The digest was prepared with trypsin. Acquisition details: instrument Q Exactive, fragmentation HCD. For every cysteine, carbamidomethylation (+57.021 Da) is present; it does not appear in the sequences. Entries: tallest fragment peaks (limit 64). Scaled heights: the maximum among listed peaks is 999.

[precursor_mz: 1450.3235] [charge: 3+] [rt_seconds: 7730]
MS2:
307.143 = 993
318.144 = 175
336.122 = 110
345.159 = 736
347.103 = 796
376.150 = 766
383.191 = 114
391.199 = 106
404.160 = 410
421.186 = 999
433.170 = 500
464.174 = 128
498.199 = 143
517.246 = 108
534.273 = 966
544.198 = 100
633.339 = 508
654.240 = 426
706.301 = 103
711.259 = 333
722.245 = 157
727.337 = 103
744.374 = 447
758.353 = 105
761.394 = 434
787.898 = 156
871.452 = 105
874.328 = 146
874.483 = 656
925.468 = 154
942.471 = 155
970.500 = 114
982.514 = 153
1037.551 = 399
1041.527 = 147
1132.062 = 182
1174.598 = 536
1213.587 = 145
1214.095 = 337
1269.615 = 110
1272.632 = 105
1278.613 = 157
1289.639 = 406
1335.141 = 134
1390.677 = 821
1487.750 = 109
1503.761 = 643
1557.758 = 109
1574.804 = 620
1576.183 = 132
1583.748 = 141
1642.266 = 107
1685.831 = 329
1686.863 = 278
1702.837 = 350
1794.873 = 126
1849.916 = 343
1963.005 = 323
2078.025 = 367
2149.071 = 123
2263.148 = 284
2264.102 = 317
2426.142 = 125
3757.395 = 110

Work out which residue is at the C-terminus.
That is lysine (K).

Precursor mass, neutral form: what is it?
Multiplying (m/z − 1.00728) by 3 gives a neutral mass of 4347.949 Da.

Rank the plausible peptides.
ALCEGPYDYDGYNYLEYNADLFQAITDHYIQVLNCK, 0.99

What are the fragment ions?
307.14: y2 +CK
421.19: y3 +N
534.27: y4 +L
633.34: y5 +V
761.39: y6 +Q
874.48: y7 +I
1037.55: y8 +Y
1174.60: y9 +H
1289.64: y10 +D
1390.68: y11 +T
1503.76: y12 +I
1574.80: y13 +A
787.90: y13^2+
1702.84: y14 +Q
1849.92: y15 +F
925.47: y15^2+
1963.01: y16 +L
2078.03: y17 +D
2149.07: y18 +A
2263.15: y19 +N
1132.06: y19^2+
2426.14: y20 +Y
1213.59: y20^2+
345.16: b3 +ALC
404.16: y3-NH3
517.25: y4-NH3
744.37: y6-NH3
1557.76: y13-NH3
1685.83: y14-NH3
1269.62: y21-NH3^2+
318.14: int GPY
347.10: int CEG
376.15: int PYD
391.20: int NYL
433.17: int GPYD
464.17: int YNAD
498.20: int GYNY
654.24: int PYDYD
711.26: int PYDYDG
1214.10: y20^2+ M+1